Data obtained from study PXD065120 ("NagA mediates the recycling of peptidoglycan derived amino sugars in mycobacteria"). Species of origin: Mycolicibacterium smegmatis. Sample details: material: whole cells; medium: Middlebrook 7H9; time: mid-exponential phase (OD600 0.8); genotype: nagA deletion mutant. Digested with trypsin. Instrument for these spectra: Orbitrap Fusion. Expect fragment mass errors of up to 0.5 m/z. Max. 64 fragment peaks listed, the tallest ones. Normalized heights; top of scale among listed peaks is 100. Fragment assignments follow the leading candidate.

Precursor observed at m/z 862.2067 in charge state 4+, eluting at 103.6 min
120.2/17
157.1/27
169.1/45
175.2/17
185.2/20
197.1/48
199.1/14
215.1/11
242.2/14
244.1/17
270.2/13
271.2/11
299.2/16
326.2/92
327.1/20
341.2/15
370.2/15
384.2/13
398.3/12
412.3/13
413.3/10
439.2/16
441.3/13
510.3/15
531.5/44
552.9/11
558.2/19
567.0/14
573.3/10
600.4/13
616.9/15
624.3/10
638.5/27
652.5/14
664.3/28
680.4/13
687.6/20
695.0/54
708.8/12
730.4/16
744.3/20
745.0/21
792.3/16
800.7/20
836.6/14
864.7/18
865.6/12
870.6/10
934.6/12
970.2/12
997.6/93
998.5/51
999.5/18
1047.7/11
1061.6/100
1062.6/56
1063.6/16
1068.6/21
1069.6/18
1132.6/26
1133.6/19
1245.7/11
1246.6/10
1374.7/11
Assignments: y1 = 175.2, y5 = 664.3, y6 = 792.3, y9 = 1061.6, y9++ = 531.5, y10 = 1132.6, y10++ = 567.0, y11 = 1245.7, y12 = 1374.7, b2 = 185.2, b3 = 242.2, b4 = 299.2, b5 = 412.3, b15++ = 616.9, b17++ = 695.0, b18++ = 744.3, b20++ = 836.6, a2 or y1-H2O = 157.1, immonium F = 120.2, y9 isotope = 1062.6, y10 isotope = 1133.6, y11 isotope = 1246.6
Best match: IAGGLAAAGIGHGDAVGVLAGFPVEIAPTAQGVWM[Oxidation]R
Reliability: 99%
Theoretical neutral mass: 3444.7976 Da
Precursor error: +0.0 ppm
Bond coverage: 15 of 35
Protein: Putative ligase MSMEG_5435/MSMEI_5285 (MSMEG_5435, A0R3D6)
Position in protein: 42-77
Organism: Mycolicibacterium smegmatis